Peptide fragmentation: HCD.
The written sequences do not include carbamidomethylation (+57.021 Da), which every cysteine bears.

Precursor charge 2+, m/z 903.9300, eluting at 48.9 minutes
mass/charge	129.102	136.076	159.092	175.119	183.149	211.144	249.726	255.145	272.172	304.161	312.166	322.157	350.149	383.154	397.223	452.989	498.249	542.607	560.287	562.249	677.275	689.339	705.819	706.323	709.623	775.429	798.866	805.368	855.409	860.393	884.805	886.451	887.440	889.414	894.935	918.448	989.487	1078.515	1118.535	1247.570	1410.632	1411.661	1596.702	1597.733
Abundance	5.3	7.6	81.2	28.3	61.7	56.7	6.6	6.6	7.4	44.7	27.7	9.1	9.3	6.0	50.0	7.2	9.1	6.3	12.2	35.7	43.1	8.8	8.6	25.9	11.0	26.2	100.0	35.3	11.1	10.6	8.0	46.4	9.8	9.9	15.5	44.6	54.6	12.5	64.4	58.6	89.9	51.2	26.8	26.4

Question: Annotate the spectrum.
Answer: y1 +R (175.119), y2 +E (304.161), y4 +EE (562.249), y5 +D (677.275), y6 +K (805.368), y7 +L (918.448), y8 +A (989.487), y9 +E (1118.535), y10 +E (1247.570), y11 +Y (1410.632), y11 2+ (705.819), y12 +W (1596.702), y12 2+ (798.866), y13 2+ +L (855.409), b2 +PL (211.144), b3 +W (397.223), b4 +Y (560.287), b5 +E (689.339), b7 +EA (889.414), a2 (183.149), prec-H2O 2+ (894.935), internal WY-CO (322.157), internal WY (350.149), imm. Y (136.076), imm. W (159.092)

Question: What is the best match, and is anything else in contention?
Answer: PLWYEEALKDEEER - confident

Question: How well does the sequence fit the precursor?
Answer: Since the calculated m/z is 903.9309, the error works out to -1.0 ppm.